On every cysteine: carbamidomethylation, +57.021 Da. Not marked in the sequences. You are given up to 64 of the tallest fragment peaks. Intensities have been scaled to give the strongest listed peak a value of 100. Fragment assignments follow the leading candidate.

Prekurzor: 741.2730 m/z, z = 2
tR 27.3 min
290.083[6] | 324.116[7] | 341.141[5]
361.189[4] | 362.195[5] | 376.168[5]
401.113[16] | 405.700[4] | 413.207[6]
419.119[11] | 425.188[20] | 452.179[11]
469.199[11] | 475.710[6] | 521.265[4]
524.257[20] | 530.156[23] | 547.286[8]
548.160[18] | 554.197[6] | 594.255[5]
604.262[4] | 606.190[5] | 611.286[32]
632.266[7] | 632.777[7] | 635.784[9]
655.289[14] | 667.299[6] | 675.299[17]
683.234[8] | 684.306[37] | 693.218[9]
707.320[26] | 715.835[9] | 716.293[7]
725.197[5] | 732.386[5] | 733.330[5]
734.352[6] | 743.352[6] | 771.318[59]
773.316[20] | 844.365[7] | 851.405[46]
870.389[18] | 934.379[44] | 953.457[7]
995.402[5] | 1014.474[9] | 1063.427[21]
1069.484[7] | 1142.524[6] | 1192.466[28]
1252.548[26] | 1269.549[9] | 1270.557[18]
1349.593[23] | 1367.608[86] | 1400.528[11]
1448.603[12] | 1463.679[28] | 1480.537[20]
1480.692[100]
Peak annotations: y3+ +MM(+15.99)K = 425.19, y4+ +V = 524.26, y5+ +S = 611.29, y6+ +C = 771.32, y7+ +Y = 934.38, y8+ +E = 1063.43, y9+ +E = 1192.47, b2+ +EC = 290.08, b3+ +E = 419.12, b4+ +E = 548.16, y3-CH4SO+ = 361.19, y5-CH4SO+ = 547.29, y5-NH3+ = 594.26, y6-CH4SO+ = 707.32, b3-H2O+ = 401.11, b4-H2O+ = 530.16, b5-H2O+ = 693.22
Shortlist:
#1 ECEEYCSVMM(+15.99)K (0.55)
#2 ECEEYCSVM(+15.99)MK (0.45)
Further peaks fit a co-eluting peptide: NPEQYPVYGQCK [z=2] - b4+ = 469.20, b5+ = 632.27, y5+ = 655.29, y7+ = 851.41, y8+ = 1014.47, y9+ = 1142.52

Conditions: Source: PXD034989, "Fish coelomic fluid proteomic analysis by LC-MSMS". Digestion protease: trypsin. Recorded on timsTOF Pro.